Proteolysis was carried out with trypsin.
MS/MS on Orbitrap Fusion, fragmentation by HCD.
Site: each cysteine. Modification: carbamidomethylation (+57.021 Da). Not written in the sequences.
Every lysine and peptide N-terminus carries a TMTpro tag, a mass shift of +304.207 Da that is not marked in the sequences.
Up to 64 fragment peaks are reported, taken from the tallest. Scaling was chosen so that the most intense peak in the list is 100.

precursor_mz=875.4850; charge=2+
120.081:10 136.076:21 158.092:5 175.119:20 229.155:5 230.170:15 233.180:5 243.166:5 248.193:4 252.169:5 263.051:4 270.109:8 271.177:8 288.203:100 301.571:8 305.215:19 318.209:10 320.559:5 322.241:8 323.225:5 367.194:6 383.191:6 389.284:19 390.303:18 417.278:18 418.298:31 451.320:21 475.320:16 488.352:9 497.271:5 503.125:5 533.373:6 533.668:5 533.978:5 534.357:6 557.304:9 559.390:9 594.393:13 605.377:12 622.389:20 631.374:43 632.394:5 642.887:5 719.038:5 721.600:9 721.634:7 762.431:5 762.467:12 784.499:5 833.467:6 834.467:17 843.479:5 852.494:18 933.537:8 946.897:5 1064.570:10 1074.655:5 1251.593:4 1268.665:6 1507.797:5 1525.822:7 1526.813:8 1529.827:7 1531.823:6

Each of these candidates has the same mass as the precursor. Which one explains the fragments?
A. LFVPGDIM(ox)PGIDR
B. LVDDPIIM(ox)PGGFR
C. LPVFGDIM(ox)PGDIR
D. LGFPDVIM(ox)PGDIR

D - LGFPDVIM(ox)PGDIR. Number of matched b and y ions: 4 for A, 3 for B, 5 for C and 8 for D.

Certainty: 99%
Peak identities:
mz,ion
288.203,y2
418.298,b1
175.119,y1
622.389,b3
305.215,tag ion
852.494,y8-CH4SO
390.303,a1
834.467,b5
475.320,b2
594.393,a3
120.081,immonium F
1064.570,y10-CH4SO
557.304,y5
271.177,y2-NH3
270.109,internal PGD
933.537,b6
1268.665,y12-CH4SO
383.191,internal PGDI
158.092,y1-NH3
843.479,precursor-CH4SO^2+